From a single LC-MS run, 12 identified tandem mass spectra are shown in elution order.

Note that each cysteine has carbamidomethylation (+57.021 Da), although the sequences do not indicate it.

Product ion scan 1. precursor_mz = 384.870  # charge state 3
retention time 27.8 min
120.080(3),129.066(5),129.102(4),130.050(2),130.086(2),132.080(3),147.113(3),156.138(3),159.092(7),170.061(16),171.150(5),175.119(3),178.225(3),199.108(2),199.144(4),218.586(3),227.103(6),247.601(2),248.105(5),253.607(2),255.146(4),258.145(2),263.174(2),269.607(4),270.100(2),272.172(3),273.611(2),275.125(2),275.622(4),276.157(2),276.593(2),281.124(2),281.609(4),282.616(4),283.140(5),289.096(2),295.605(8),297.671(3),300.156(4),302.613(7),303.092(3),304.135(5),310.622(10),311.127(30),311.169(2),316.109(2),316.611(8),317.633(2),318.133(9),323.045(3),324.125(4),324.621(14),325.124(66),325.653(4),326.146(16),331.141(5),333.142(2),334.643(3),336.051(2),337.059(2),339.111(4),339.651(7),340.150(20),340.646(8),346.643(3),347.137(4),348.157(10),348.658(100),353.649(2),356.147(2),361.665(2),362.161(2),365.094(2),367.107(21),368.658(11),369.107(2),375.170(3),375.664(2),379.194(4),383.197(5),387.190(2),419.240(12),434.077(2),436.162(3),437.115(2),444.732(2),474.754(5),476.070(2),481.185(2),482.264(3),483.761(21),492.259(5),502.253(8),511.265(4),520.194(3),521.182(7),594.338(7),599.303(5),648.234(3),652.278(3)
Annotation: y1+ +R = 175.119; y2+ +P = 272.172; y5+ +PPQ = 594.338; y5++ = 297.671; y7++ +SR = 419.240; y8++ +E = 483.761; y2-NH3+ = 255.146; y8-H2O++ = 474.754; a3+ = 375.170; p-NH3+++ = 379.194; imm W = 159.092
Ranked matches: {"WESRPPQPR": 0.90}
Modifications: none | Molecular formula: C51H77N17O14 | Theoretical neutral mass: 1151.5836 Da | Bonds covered: 5 of 8

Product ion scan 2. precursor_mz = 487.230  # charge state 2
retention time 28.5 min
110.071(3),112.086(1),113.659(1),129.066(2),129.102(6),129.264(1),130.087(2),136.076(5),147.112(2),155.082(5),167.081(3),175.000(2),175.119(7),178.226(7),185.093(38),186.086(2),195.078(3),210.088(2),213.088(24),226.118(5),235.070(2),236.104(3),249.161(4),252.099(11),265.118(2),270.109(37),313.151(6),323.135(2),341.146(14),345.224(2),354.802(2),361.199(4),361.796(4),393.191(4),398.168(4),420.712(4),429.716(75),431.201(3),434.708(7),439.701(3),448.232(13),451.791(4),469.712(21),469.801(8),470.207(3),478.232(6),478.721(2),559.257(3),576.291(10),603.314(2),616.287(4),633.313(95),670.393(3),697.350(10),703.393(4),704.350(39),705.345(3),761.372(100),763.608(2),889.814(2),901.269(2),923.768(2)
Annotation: y1+ +R = 175.119; y2+ +W = 361.199; y3+ +S = 448.232; y4+ +Q = 576.291; y5+ +G = 633.313; y6+ +A = 704.350; y7+ +G = 761.372; y8++ +P = 429.716; b2+ +DP = 213.088; b3+ +G = 270.109; b4+ +A = 341.146; b5+ +G = 398.168; y3-NH3+ = 431.201; y5-NH3+ = 616.287; y8-H2O++ = 420.712; b2-H2O+ = 195.078; b3-H2O+ = 252.099; b4-H2O+ = 323.135; a2+ = 185.093; a4+ = 313.151; p-NH3++ = 478.721; int. GA = 129.066; int. PG = 155.082; int. GQ = 186.086; int. PGA = 226.118; imm R-NH3 = 112.086
Ranked matches: {"DPGAGQSWR": 0.99}
Modifications: none | Molecular formula: C41H60N14O14 | Theoretical neutral mass: 972.4413 Da | Bonds covered: 8 of 8

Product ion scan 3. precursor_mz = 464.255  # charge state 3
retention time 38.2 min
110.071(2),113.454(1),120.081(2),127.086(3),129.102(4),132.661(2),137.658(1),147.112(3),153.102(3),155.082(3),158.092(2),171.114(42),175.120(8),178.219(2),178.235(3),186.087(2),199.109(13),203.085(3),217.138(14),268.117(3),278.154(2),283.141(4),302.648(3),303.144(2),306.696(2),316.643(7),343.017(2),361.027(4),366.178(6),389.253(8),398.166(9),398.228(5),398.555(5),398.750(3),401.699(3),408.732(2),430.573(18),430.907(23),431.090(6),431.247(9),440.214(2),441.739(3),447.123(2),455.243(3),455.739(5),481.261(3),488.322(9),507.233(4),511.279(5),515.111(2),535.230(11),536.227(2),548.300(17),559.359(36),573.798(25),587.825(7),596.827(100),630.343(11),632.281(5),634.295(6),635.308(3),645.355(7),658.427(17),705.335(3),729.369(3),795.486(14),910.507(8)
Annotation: y1+ +R = 175.120; y3+ +TI = 389.253; y4+ +V = 488.322; y5+ +A = 559.359; y6+ +V = 658.427; y7+ +H = 795.486; y8+ +D = 910.507; y10++ +GQ = 548.300; y11++ +P = 596.827; y12++ +P = 645.355; y12+++ = 430.573; b2+ +TP = 199.109; y1-NH3+ = 158.092; y9-NH3++ = 511.279; y11-H2O++ = 587.825; b3-H2O+ = 278.154; a2+ = 171.114; int. PG-CO = 127.086; int. PG = 155.082; int. GQ = 186.087; int. PGQ = 283.141; int. PGQD = 398.166; int. PGQDH = 535.230; int. PPGQDH = 632.281; int. PGQDHV = 634.295; imm H = 110.071; y12+++ isotope = 430.907
Ranked matches: {"TPPGQDHVAVTIR": 0.99}
Modifications: none | Molecular formula: C60H99N19O19 | Theoretical neutral mass: 1389.7365 Da | Bonds covered: 10 of 12

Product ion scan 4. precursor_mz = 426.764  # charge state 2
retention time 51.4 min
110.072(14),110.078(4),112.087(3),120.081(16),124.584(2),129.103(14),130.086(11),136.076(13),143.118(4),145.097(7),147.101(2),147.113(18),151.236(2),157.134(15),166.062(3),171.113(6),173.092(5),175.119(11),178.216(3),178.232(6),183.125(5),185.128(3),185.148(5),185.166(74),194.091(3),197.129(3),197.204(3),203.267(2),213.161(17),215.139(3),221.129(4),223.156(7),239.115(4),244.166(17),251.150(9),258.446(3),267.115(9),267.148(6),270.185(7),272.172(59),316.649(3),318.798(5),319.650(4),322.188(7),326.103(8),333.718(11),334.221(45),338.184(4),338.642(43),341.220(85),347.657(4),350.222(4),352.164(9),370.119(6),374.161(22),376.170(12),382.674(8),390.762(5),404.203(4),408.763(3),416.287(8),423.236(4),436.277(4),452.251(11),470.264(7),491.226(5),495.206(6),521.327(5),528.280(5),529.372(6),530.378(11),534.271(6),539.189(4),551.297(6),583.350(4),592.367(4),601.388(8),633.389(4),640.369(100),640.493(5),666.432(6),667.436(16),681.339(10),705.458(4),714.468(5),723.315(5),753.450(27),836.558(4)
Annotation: y1+ +K = 147.113; y2+ +P = 244.166; y3+ +P = 341.220; y4+ +E = 470.264; y5+ +I = 583.350; y6+ +G = 640.369; y7+ +L = 753.450; b2+ +VL = 213.161; b3+ +G = 270.185; y1-H2O+ = 129.103; y1-NH3+ = 130.086; y4-H2O+ = 452.251; a2+ = 185.166
Ranked matches: {"VLGIEPPK": 0.98}
Modifications: none | Molecular formula: C40H69N9O11 | Theoretical neutral mass: 851.5117 Da | Bonds covered: 7 of 7
Probable co-eluting peptide: ALHLVGLK (2+), giving b2+ = 185.128; b3+ = 322.188; y4+ = 416.287; y5+ = 529.372; y6+ = 666.432

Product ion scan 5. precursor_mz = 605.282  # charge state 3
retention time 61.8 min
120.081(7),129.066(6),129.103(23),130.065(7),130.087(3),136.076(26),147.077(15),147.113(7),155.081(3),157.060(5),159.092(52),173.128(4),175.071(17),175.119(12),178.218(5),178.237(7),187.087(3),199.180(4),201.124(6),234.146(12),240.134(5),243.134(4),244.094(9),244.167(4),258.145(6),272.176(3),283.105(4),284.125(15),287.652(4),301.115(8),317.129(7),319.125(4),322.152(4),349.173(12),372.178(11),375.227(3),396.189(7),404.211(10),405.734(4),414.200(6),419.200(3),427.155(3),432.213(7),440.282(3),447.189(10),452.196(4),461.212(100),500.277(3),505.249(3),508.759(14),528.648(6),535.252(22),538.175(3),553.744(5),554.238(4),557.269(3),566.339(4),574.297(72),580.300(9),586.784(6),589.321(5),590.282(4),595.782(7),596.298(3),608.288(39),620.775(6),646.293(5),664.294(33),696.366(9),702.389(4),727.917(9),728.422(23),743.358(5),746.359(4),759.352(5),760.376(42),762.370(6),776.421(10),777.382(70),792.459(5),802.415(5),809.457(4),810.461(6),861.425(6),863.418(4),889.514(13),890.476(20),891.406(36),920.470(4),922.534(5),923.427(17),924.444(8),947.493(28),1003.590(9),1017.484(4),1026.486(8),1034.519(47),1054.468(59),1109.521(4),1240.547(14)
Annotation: y1+ +R = 175.119; y4+ +GND = 461.212; y5+ +L = 574.297; y5++ = 287.652; y6+ +W = 760.376; y7+ +Y = 923.427; b3+ +KYC = 452.196; b5+ +GV = 608.288; b7+ +PG = 762.370; b8+ +E = 891.406; b9+ +Y = 1054.468; b10+ +W = 1240.547; b10++ = 620.775; y5-NH3+ = 557.269; y6-NH3+ = 743.358; y6-NH3++ = 372.178; b5-H2O+ = 590.282; int. PG = 155.081; int. PGE = 284.125; int. CGV = 317.129; int. PGEY = 447.189; imm Y = 136.076; imm W = 159.092
Ranked matches: {"KYCGVPGEYWLGNDR": 0.99}
Modifications: only the fixed ones | Molecular formula: C81H116N22O24S | Theoretical neutral mass: 1812.8254 Da | Bonds covered: 8 of 14
Probable co-eluting peptide: SSSGLLEWDSK (2+), giving y1+ = 147.113; b2+ = 175.071; y2+ = 234.146; b4+ = 319.125; y3+ = 349.173; b5+ = 432.213; y4+ = 535.252; y5+ = 664.294; y6+ = 777.382; y9+ = 1034.519

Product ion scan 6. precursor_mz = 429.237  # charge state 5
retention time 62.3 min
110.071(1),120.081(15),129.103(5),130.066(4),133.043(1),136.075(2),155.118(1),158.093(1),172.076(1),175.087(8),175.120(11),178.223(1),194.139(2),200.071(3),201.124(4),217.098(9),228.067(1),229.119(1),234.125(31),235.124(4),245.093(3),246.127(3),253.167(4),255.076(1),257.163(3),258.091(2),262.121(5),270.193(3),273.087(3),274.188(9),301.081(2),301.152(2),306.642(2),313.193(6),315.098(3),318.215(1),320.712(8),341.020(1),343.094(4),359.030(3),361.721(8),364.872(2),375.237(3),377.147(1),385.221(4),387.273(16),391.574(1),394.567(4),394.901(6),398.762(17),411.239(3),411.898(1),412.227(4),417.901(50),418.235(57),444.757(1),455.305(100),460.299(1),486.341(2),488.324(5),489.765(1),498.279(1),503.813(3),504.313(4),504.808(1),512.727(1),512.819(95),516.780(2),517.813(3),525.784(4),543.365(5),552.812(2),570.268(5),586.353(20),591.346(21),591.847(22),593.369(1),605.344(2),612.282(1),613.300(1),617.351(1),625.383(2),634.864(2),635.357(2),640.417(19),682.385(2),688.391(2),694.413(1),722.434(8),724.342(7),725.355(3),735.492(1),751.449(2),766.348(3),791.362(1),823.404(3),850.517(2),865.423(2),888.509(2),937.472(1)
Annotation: y1+ +R = 175.120; y3+ +LS = 375.237; y4+ +L = 488.324; y5+ +H = 625.383; y5++ = 313.193; y6+ +P = 722.434; y6++ = 361.721; y8++ +CL = 498.279; y9+++ +P = 364.872; b10++ = 525.784; y1-NH3+ = 158.093; y8-NH3++ = 489.765; b8-H2O++ = 444.757; b10-H2O++ = 516.780; imm H = 110.071; imm C(cam) = 133.043
Ranked matches: {"LKEVLHADSGPCLPHLLSR": 0.90}
Modifications: only the fixed ones | Molecular formula: C94H156N28O27S | Theoretical neutral mass: 2141.1415 Da | Bonds covered: 7 of 18
Probable co-eluting peptide: NFDLRPGVIVR (3+), giving b2+ = 262.121; y2+ = 274.188; b3+ = 377.147; y3+ = 387.273; y4+ = 486.341; y5+ = 543.365; y6+ = 640.417

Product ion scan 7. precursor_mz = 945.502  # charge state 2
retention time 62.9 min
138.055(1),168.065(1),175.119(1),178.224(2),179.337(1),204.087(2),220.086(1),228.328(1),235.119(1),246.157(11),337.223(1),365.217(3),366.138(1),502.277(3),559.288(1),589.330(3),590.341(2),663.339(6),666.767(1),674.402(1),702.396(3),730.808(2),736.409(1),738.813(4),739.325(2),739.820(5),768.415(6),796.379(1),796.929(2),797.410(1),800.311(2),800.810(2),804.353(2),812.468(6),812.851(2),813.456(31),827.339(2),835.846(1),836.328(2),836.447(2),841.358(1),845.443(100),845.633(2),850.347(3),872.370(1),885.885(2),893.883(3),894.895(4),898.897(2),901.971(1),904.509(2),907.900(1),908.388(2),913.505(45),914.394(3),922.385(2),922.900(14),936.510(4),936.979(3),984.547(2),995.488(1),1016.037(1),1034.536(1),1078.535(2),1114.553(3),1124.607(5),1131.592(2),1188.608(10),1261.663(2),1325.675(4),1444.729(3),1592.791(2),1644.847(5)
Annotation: y1+ +R = 175.119; y2+ +A = 246.157; y8+ = 812.468; y9+ +T = 913.505; y10+ +A = 984.547; y11+ +M(+15.99) = 1131.592; y12+ +G = 1188.608; y13+ +H = 1325.675; y13++ = 663.339; y15++ +PI = 768.415; y16+ +G = 1592.791; y16++ = 796.929; y17++ +P = 845.443; y18++ +L = 901.971; b7+ = 702.396; b11+ = 1078.535; b17+ = 1644.847; y11-NH3+ = 1114.553; y12-CH4SO+ = 1124.607; y13-CH4SO+ = 1261.663; y15-CH4SO++ = 736.409; y17-H2O++ = 836.447; a7+ = 674.402; p-H2O++ = 936.510; p-NH3++ = 936.979; int. LPGP = 365.217; int. PGPIH = 502.277
Ranked matches: {"SLPGPIHGM(+15.99)ATPLAGIDAR": 0.99}
Modifications: oxidation on M9 | Molecular formula: C82H136N24O25S | Theoretical neutral mass: 1888.9829 Da | Bonds covered: 12 of 18

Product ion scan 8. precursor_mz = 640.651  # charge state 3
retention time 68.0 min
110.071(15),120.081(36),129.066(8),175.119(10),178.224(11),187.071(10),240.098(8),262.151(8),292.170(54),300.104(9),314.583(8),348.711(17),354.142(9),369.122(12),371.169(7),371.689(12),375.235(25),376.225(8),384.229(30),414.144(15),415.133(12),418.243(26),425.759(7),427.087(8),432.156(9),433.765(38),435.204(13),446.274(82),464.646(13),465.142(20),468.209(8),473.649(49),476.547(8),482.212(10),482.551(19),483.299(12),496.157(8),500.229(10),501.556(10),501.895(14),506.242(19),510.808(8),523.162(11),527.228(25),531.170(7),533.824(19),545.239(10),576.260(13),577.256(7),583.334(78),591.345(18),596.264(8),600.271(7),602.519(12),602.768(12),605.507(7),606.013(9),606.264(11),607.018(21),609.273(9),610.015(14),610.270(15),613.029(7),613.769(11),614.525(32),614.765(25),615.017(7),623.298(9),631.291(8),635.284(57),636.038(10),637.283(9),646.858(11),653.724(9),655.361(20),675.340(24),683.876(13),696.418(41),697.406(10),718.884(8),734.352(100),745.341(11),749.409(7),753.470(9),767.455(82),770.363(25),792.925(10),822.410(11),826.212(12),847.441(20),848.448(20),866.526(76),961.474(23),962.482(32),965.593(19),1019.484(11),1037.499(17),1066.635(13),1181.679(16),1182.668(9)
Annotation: y6+ = 576.260; y7+ +V = 675.340; y8+ +F = 822.410; y11+ +GGT = 1037.499; b5+ = 623.298; b6+ +F = 770.363; y11-H2O+ = 1019.484; b5-NH3+ = 606.264; imm H = 110.071; imm F = 120.081
Ranked matches: {"M(+15.99)PHQLFIGGTFVDAEGGK": 0.90}
Modifications: oxidation on M1 | Molecular formula: C86H130N22O26S | Theoretical neutral mass: 1918.9247 Da | Bonds covered: 6 of 17
Probable co-eluting peptide: EGMNIVEAMER (2+), giving y1+ = 175.119; b2+ = 187.071; b4+ = 432.156; y3+ = 435.204; y4+ = 506.242; b5+ = 545.239; y5+ = 635.284; y6+ = 734.352; y7+ = 847.441

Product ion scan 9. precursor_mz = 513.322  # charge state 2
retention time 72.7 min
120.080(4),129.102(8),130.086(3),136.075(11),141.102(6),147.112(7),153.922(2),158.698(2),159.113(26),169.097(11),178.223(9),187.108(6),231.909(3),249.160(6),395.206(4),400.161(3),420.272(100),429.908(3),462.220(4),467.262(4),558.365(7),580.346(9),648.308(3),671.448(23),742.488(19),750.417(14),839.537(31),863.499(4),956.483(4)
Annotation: y1+ +K = 147.112; y5+ = 558.365; y6+ +L = 671.448; y7+ +A = 742.488; y8+ +P = 839.537; y8++ = 420.272; b2+ +SV = 187.108; y1-H2O+ = 129.102; y1-NH3+ = 130.086; b2-H2O+ = 169.097; a2+ = 159.113; int. PALAN = 467.262; int. PALANI = 580.346
Ranked matches: {"SVPALANIIK": 0.99}
Modifications: none | Molecular formula: C47H84N12O13 | Theoretical neutral mass: 1024.6281 Da | Bonds covered: 5 of 9

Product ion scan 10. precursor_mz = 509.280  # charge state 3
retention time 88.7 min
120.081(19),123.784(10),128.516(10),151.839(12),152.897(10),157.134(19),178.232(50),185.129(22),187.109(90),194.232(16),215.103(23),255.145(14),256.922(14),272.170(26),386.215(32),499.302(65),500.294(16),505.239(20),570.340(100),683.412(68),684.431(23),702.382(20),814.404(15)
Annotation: y2+ +PR = 272.170; y3+ +N = 386.215; y4+ +L = 499.302; y5+ +A = 570.340; y6+ +L = 683.412; b2+ +DV = 215.103; y2-NH3+ = 255.145; a2+ = 187.109; int. LA-CO = 157.134; int. LA = 185.129
Ranked matches: {"DVADIESILALNPR": 0.90}
Modifications: none | Molecular formula: C66H112N18O23 | Theoretical neutral mass: 1524.8148 Da | Bonds covered: 6 of 13

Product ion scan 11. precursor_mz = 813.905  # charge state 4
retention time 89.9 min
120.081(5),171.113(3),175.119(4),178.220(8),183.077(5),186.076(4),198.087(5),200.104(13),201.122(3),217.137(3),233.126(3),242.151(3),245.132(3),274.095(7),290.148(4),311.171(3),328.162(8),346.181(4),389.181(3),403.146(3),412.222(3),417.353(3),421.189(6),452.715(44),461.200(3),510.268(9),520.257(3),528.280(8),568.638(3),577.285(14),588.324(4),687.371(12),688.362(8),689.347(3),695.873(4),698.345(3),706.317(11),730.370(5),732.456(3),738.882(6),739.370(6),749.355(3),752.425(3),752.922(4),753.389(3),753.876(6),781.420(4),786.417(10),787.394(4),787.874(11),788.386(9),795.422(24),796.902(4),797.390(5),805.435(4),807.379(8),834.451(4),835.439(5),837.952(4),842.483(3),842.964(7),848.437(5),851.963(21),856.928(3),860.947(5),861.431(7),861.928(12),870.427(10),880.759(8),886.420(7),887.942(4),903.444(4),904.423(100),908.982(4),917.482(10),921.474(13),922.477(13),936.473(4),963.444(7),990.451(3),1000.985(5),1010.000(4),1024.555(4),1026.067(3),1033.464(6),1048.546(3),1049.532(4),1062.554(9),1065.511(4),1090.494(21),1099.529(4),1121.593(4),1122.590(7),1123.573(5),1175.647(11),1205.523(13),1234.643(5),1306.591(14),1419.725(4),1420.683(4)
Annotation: y1+ +R = 175.119; y2+ +D = 290.148; y3+ +M = 421.189; y4+ +V = 520.257; y5+ +G = 577.285; y6+ +E = 706.317; y7+ +T = 807.379; y8+ +P = 904.423; y8++ = 452.715; y9+ +E = 1033.464; y10+ +G = 1090.494; y11+ +D = 1205.523; y26++ = 1419.725; b2+ +AQ = 200.104; b3+ +Q = 328.162; b5+ +SL = 528.280; b14++ = 738.882; b15++ +L = 795.422; b16++ +I = 851.963; b17++ +M = 917.482; b19++ +LT = 1024.555; y8-H2O+ = 886.420; b2-NH3+ = 183.077; b5-H2O+ = 510.268; b9-H2O+ = 936.473; b14-NH3++ = 730.370; b15-H2O++ = 786.417; b16-H2O++ = 842.964; b17-NH3++ = 908.982; int. SL = 201.122; int. IM-CO = 217.137; int. IM = 245.132; int. MLT = 346.181; int. TDGE = 403.146
Ranked matches: {"AQQSLPELSNHASILIMLTDGEPTEGVMDR": 0.99}
Modifications: none | Molecular formula: C137H226N38O49S2 | Theoretical neutral mass: 3251.5802 Da | Bonds covered: 19 of 29

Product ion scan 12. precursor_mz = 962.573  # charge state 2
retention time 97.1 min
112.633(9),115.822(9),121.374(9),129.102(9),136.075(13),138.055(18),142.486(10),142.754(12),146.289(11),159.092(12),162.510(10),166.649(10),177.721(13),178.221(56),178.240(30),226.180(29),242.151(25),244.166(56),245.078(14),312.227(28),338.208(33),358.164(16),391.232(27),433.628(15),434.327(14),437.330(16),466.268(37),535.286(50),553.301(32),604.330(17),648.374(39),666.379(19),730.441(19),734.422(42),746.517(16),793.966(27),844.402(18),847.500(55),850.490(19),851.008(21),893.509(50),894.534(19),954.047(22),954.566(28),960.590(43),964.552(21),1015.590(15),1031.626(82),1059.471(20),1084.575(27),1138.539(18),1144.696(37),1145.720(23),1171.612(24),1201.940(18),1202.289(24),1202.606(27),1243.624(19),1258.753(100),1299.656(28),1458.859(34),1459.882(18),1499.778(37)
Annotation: y2+ +PK = 244.166; y3+ +F = 391.232; y6+ +SQK = 734.422; y7+ +L = 847.500; y8+ +I = 960.590; y9+ +A = 1031.626; y10+ +I = 1144.696; y11+ +N = 1258.753; y13+ +SI = 1458.859; y14++ +Q = 793.966; b3+ +(-17.03)-QIL = 338.208; b4+ +Q = 466.268; b5+ +S = 553.301; b6+ +I = 666.379; b8+ +NI = 893.509; b9+ +A = 964.552; y1-H2O+ = 129.102; b5-H2O+ = 535.286; b6-H2O+ = 648.374; p-NH3++ = 954.047; int. LQ = 242.151
Ranked matches: {"(-17.03)-QILQSINIAILSQKFPK": 0.99}
Modifications: cyclisation to pyroglutamate on the N-terminus | Molecular formula: C90H150N22O24 | Theoretical neutral mass: 1923.1193 Da | Bonds covered: 11 of 16

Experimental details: The digesting enzyme was trypsin. Run on Orbitrap Fusion Lumos, fragmented with HCD.